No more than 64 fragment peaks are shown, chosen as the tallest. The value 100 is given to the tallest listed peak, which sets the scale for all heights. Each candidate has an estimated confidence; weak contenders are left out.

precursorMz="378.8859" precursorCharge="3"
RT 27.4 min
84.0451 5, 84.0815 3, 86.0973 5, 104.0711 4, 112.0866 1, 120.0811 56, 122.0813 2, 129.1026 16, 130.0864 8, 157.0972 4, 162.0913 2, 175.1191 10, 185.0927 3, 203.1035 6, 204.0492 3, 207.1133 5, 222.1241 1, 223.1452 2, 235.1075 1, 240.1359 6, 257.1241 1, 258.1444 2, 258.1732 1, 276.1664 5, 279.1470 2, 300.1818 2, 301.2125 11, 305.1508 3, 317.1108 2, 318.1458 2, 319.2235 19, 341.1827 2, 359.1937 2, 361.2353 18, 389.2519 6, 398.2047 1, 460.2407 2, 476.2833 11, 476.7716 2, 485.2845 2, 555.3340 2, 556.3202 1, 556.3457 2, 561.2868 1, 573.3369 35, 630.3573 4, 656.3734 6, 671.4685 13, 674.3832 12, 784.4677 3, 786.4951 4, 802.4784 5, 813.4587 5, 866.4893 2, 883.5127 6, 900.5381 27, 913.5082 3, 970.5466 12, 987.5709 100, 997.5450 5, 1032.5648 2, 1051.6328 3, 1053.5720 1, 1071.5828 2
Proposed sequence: FSNDVIRKR
Confidence: 0.95
Modified residues: none
Elemental formula: C49H83N17O14
Theoretical neutral mass: 1133.6305 Da
Mass error: +4.7 ppm
Explained intensity: 50%
Cleavages seen: 5 of 8
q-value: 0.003
Protein match: IQ motif and SEC7 domain-containing protein 1 (IQSEC1, Q6DN90)
Residues: 518-526
Species: Homo sapiens
Neutral mass: 1133.636 Da
Order not fixed by the main ion series: V5-K8
Peak identities:
84.0815,imm. K-NH3
86.0973,imm. L/I
112.0866,imm. R-NH3
120.0811,imm. F
175.1191,y1
207.1133,a2
235.1075,b2
317.1108,int SND
485.2845,y8-H2O 2+
671.4685,y5
786.4951,y6
883.5127,y7-NH3
900.5381,y7
970.5466,y8-NH3
987.5709,y8
Looks chimeric with: TTEKTPSLTR [z=3] - b2 203.1035, y2 276.1664, y3 389.2519, b4 460.2407, y4 476.2833, b5 561.2868, y5 573.3369, y6 674.3832, y7 802.4784, y9 1032.5648

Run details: The sample was sourced from Homo sapiens. Recorded for this sample: extract: MHC class I immunoprecipitated peptides. Protease: none. Data were collected on orbitrap.